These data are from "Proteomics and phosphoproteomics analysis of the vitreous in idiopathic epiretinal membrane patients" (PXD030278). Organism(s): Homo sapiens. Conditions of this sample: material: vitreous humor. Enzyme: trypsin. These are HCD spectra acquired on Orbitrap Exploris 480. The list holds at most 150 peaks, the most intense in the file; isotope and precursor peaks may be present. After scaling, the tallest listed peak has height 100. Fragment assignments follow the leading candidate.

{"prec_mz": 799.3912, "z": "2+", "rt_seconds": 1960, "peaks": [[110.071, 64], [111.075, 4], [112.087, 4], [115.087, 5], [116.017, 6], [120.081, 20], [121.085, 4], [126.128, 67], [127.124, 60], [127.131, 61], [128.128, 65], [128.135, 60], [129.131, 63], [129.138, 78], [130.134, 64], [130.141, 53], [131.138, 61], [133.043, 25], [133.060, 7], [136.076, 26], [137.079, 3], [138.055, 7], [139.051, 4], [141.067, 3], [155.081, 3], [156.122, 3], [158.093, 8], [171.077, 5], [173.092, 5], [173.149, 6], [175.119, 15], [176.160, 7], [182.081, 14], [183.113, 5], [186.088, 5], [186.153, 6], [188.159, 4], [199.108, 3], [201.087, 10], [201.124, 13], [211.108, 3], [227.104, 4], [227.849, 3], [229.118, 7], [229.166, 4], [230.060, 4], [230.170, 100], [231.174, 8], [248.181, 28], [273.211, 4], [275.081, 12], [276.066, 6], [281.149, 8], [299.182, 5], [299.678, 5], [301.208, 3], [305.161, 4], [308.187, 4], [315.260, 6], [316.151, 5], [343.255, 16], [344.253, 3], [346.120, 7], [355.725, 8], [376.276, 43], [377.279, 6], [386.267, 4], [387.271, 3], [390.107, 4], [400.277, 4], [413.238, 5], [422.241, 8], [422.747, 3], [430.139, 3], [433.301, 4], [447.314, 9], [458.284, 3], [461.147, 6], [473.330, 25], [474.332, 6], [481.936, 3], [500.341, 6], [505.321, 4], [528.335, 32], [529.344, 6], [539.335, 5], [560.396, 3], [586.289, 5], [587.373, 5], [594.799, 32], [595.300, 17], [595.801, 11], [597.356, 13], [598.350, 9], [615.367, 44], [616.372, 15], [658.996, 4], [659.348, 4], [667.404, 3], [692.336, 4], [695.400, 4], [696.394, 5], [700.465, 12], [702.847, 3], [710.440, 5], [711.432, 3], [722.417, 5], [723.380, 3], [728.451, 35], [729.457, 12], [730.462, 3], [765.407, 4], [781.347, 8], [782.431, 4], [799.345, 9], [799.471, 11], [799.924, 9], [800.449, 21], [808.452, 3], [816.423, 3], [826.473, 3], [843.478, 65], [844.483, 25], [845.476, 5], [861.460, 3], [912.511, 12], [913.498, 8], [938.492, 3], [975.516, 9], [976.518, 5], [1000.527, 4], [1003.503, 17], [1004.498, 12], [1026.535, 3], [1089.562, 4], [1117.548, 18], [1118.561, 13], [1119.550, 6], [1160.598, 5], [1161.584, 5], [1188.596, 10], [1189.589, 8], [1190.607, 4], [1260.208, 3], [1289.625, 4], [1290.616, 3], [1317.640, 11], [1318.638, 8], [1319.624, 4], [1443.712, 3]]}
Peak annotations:
182.08  y1 +Y
281.15  y2 +V
343.26  b1 +[+229.1629]-L
400.28  b2 +G
528.34  b3 +Q
615.37  b4 +S
728.45  b5 +L
843.48  b6 +D
1003.50  b7 +C[+57.0215]
1117.55  b8 +N
1188.60  b9 +A
1317.64  b10 +E
597.36  b4-H2O
710.44  b5-H2O
711.43  b5-NH3
315.26  a1
500.34  a3
587.37  a4
975.52  a7
1089.56  a8
1160.60  a9
316.15  internal SLD
346.12  internal C[+57.0215]NA
390.11  internal DC[+57.0215]N
461.15  internal DC[+57.0215]NA
133.04  imm C(cam)
136.08  imm Y
230.17  intact tag
126.13  tag reporter
127.12  tag reporter
127.13  tag reporter
128.13  tag reporter
128.14  tag reporter
129.13  tag reporter
129.14  tag reporter
130.13  tag reporter
130.14  tag reporter
131.14  tag reporter
137.08  imm Y M+1
231.17  intact tag M+1
616.37  b4 M+1
729.46  b5 M+1
730.46  b5 M+2
844.48  b6 M+1
976.52  a7 M+1
1004.50  b7 M+1
1118.56  b8 M+1
1318.64  b10 M+1
Best match: [+229.1629]-LGQSLDC[+57.0215]NAEVY
Certainty: near certain, 99%
Mods: a TMT 6/10/11-plex tag on the N-terminus and carbamidomethylation on C7
Calculated monoisotopic mass: 1596.7657 Da
Intensity explained: 62%
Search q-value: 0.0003
Precursor neutral mass: 1596.768 Da
Cleavage: one end was not made by the enzyme
Residues whose order the peaks leave open: none